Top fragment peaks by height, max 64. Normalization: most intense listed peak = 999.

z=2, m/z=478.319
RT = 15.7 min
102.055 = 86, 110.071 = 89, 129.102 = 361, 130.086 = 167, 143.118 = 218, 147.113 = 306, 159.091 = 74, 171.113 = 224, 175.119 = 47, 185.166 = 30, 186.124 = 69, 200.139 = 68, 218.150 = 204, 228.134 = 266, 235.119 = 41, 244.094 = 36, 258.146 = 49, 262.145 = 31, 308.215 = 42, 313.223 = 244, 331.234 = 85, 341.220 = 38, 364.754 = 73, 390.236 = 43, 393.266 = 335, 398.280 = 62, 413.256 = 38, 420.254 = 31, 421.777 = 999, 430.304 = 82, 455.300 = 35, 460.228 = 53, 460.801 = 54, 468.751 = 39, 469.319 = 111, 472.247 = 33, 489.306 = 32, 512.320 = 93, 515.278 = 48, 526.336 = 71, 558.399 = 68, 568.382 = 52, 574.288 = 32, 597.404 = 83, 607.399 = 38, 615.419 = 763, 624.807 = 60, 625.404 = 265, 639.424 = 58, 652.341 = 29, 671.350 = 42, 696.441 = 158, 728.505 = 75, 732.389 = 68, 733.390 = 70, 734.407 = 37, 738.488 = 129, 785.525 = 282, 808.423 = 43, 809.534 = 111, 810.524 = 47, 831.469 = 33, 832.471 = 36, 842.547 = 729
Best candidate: LGGIGKVIAK [99%]
Mods: none
Molecular formula: C44H82N12O11
Calculated mass: 954.6226 Da
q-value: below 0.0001
From protein: ATP-dependent 6-phosphofructokinase (pfkA, B2UL30)
Protein positions: 257-266
Species: Akkermansia muciniphila
Precursor neutral mass: 954.623 Da
Ions assigned:
102.055 = 86 ?, 110.071 = 89 ?, 129.102 = 361 y1-H2O, 130.086 = 167 y1-NH3, 143.118 = 218 a2, 147.113 = 306 y1, 159.091 = 74 ?, 171.113 = 224 b2, 175.119 = 47 ?, 185.166 = 30 ?, 186.124 = 69 internal-GK, 200.139 = 68 a3, 218.150 = 204 y2, 228.134 = 266 b3, 235.119 = 41 ?, 244.094 = 36 ?, 258.146 = 49 ?, 262.145 = 31 ?, 308.215 = 42 y6(2+), 313.223 = 244 y3-H2O, 331.234 = 85 y3, 341.220 = 38 b4, 364.754 = 73 y7(2+), 390.236 = 43 ?, 393.266 = 335 y8(2+), 398.280 = 62 ?, 413.256 = 38 ?, 420.254 = 31 ?, 421.777 = 999 y9(2+), 430.304 = 82 y4, 455.300 = 35 ?, 460.228 = 53 ?, 460.801 = 54 ?, 468.751 = 39 ?, 469.319 = 111 ?, 472.247 = 33 ?, 489.306 = 32 ?, 512.320 = 93 ?, 515.278 = 48 ?, 526.336 = 71 b6, 558.399 = 68 y5, 568.382 = 52 ?, 574.288 = 32 ?, 597.404 = 83 a7, 607.399 = 38 b7-H2O, 615.419 = 763 y6, 624.807 = 60 ?, 625.404 = 265 b7, 639.424 = 58 ?, 652.341 = 29 ?, 671.350 = 42 ?, 696.441 = 158 ?, 728.505 = 75 y7, 732.389 = 68 ?, 733.390 = 70 ?, 734.407 = 37 ?, 738.488 = 129 b8, 785.525 = 282 y8, 808.423 = 43 ?, 809.534 = 111 ?, 810.524 = 47 ?, 831.469 = 33 ?, 832.471 = 36 ?, 842.547 = 729 y9

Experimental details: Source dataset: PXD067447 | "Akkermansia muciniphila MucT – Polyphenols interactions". The sample was taken from Akkermansia muciniphila ATCC BAA-835. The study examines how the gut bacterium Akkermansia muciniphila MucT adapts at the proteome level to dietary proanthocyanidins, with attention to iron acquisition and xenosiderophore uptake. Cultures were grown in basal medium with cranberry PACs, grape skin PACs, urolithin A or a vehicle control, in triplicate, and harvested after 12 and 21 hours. Sample conditions: strain: MucT (ATCC BAA-835); material: cells; medium: basal medium; treatment: vehicle control; time: 21 h. Enzyme: trypsin. Fragmentation was carried out by HCD, with Orbitrap Exploris 480 as the instrument.